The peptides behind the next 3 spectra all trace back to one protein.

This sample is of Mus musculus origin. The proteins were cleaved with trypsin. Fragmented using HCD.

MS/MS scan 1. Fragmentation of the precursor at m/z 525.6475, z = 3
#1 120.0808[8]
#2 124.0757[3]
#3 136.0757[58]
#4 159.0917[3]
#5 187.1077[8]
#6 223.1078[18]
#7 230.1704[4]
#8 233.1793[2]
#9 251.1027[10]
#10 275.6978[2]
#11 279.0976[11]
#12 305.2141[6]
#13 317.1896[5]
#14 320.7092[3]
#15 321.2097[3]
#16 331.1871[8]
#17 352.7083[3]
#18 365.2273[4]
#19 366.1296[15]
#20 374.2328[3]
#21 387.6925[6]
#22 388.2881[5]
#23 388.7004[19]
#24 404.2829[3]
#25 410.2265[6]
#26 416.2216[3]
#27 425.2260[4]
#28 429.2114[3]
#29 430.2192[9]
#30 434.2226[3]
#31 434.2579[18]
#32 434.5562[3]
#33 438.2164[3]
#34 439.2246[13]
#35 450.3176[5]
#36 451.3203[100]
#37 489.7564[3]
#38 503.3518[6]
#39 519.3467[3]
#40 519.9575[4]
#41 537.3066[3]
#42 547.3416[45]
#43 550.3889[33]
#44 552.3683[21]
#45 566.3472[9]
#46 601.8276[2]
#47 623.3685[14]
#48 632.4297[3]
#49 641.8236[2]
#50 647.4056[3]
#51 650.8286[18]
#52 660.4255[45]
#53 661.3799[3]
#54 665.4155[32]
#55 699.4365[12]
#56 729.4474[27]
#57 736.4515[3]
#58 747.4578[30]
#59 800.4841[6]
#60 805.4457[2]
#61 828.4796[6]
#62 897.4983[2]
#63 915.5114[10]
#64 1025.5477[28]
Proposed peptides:
#1 [+304.2071]-EIISYDVK[+304.2071] [0.99]
Annotated peaks: 451.32 is y1; 136.08 is immonium Y; 660.43 is b3; 547.34 is b2; 550.39 is y2; 665.42 is y3; 747.46 is b4; 1025.55 is b6; 729.45 is b4-H2O; 434.26 is b1; 223.11 is int. SY-CO; 366.13 is int. SYD; 279.10 is int. YD; 251.10 is int. SY; 915.51 is y5; 305.21 is intact tag; 828.48 is y4; 519.35 is a2; 647.41 is y3-H2O; 632.43 is a3; 275.70 is y2^2; 897.50 is y5-H2O

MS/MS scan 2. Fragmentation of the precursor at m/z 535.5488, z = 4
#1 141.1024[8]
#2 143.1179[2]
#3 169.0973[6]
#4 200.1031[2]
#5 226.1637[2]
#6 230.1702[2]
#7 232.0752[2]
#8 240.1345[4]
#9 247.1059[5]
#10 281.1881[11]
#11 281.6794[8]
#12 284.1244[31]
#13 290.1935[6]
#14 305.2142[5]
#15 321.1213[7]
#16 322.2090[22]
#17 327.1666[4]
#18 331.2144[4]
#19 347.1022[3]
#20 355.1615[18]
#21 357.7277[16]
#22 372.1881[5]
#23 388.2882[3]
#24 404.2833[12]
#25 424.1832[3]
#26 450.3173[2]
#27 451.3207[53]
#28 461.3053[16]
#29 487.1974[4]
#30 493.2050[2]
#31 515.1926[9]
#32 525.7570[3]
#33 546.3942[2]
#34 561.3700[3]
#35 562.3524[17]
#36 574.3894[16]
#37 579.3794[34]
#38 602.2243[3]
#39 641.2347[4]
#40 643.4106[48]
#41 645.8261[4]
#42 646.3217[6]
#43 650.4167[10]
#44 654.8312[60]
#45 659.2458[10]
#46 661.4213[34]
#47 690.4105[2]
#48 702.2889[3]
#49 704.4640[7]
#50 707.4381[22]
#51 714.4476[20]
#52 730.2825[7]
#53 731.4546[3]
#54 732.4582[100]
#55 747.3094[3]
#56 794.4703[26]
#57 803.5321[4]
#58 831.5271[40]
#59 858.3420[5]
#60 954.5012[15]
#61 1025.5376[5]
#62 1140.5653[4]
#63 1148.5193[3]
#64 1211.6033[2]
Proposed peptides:
#1 [+304.2071]-VGLSAVPADAC[+57.0215]SGAQK[+304.2071] [0.99]
Annotated peaks: 732.46 is b5; 654.83 is y10^2; 451.32 is y1; 643.41 is b4-H2O; 831.53 is b6; 661.42 is b4; 579.38 is y2; 284.12 is int. PAD; 794.47 is y5; 707.44 is y4; 714.45 is b5-H2O; 355.16 is int. PADA; 562.35 is y2-NH3; 461.31 is b2; 574.39 is b3; 954.50 is y6; 404.28 is b1; 650.42 is y3; 515.19 is int. PADAC[+57.0215]; 281.68 is y2-NH3^2; 141.10 is int. PA-CO; 704.46 is a5; 169.10 is int. PA; 646.32 is y10-NH3^2; 290.19 is y2^2; 305.21 is intact tag; 1025.54 is y7; 1140.57 is y8; 645.83 is y10-H2O^2; 803.53 is a6; 561.37 is y2-H2O; 602.22 is int. PADAC[+57.0215]S; 347.10 is int. DAC[+57.0215]; 546.39 is a3; 200.10 is int. AQ; 1211.60 is y9; 690.41 is y4-NH3; 226.16 is y1^2; 232.08 is int. AC[+57.0215]

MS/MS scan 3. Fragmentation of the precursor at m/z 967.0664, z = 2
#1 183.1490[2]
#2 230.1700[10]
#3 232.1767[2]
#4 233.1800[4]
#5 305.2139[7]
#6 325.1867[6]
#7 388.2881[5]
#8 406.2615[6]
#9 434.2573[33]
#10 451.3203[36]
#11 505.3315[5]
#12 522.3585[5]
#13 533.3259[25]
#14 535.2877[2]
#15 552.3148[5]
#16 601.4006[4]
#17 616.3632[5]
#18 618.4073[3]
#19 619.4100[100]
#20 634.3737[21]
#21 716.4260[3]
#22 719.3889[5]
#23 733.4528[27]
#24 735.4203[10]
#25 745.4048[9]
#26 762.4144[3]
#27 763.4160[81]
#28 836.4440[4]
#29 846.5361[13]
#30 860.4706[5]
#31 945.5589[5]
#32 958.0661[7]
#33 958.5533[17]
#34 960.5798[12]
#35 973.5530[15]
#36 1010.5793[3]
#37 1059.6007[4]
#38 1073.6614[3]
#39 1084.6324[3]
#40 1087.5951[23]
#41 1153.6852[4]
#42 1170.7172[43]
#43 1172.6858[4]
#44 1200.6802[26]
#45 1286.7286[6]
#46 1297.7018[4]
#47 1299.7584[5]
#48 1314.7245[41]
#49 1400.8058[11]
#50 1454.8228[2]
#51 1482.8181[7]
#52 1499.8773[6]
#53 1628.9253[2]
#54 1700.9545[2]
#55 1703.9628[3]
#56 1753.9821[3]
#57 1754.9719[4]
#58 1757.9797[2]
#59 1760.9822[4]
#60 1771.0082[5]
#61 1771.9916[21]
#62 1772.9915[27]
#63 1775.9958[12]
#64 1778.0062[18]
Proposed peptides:
#1 [+304.2071]-EVTEPLNLNPAK[+304.2071] [0.99]
Annotated peaks: 619.41 is y3; 763.42 is b4; 1170.72 is y8; 1314.72 is b9; 451.32 is y1; 434.26 is b1; 733.45 is y4; 1200.68 is b8; 533.33 is b2; 1087.60 is b7; 634.37 is b3; 958.55 is p-NH3^2; 973.55 is b6; 846.54 is y5; 960.58 is y6; 1400.81 is y10; 735.42 is a4; 745.40 is b4-H2O; 1482.82 is b11; 305.21 is intact tag; 958.07 is p-H2O^2; 1499.88 is y11; 325.19 is int. PLN; 1286.73 is a9; 406.26 is a1; 505.33 is a2; 522.36 is y2; 860.47 is b5; 552.31 is int. PLNLN; 1299.76 is y9; 945.56 is a6; 616.36 is b3-H2O; 1297.70 is b9-NH3; 1153.69 is y8-NH3; 1172.69 is a8; 601.40 is y3-H2O; 1059.60 is a7; 716.43 is y4-NH3; 1073.66 is y7; 1454.82 is a11

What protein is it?
N-acylneuraminate cytidylyltransferase (Cmas, Q99KK2).

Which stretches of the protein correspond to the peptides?
EVTEPLNLNPAK (187-198), EIISYDVK (297-304), VGLSAVPADACSGAQK (382-397).

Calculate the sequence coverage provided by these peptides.
Coverage 8% (36/432 residues).